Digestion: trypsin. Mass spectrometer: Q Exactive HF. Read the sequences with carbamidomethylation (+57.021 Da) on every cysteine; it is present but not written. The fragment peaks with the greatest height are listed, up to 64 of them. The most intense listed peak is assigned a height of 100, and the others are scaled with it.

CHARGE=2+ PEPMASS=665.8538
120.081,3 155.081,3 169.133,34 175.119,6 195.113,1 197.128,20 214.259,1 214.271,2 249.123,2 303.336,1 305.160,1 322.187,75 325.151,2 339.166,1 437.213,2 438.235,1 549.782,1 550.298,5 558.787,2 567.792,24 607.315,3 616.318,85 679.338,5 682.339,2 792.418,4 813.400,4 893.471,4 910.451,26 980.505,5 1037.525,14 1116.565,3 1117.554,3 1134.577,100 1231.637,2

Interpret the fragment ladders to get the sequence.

The precursor is at m/z 665.8538, its charge is 2+, and its neutral mass is 1329.693 Da.

y ladder as read from the C-terminus, with water plus a proton (19.018) as the base:
y1 175.119: +156.101 = R
y2 322.187: +147.068 = F
y3 437.213: +115.026 = D
y4 550.298: +113.085 = L/I
y5 679.338: +129.040 = E
y6 792.418: +113.080 = L/I
y7 893.471: +101.053 = T
y8 980.505: +87.034 = S
y9 1037.525: +57.020 = G
y10 1134.577: +97.052 = P
y11 1231.637: +97.060 = P
Mass difference, last y ion to MH+: 99.06 = V

Reading from the N-terminal end, the b series starts at a proton (1.007):
b2 197.128: +196.121 = possibly P + V (order not shown)
b 438.235: +241.107 = a stretch of undetermined residues

Sequence matched: VPPGSTLELDFR (theoretical mass 1329.693 Da). These steps cannot tell L from I.

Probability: 99%
Ions assigned: 120.081 is imm F; 155.081 is int(PG); 169.133 is a2; 175.119 is y1; 195.113 is int(PP); 197.128 is b2; 305.160 is y2-NH3; 322.187 is y2; 339.166 is int(PPGS); 437.213 is y3; 438.235 is b5; 550.298 is y4; 558.787 is y10-H2O^2; 567.792 is y10^2; 607.315 is y11-H2O^2; 616.318 is y11^2; 679.338 is y5; 792.418 is y6; 893.471 is y7; 980.505 is y8; 1037.525 is y9; 1116.565 is y10-H2O; 1117.554 is y10-NH3; 1134.577 is y10; 1231.637 is y11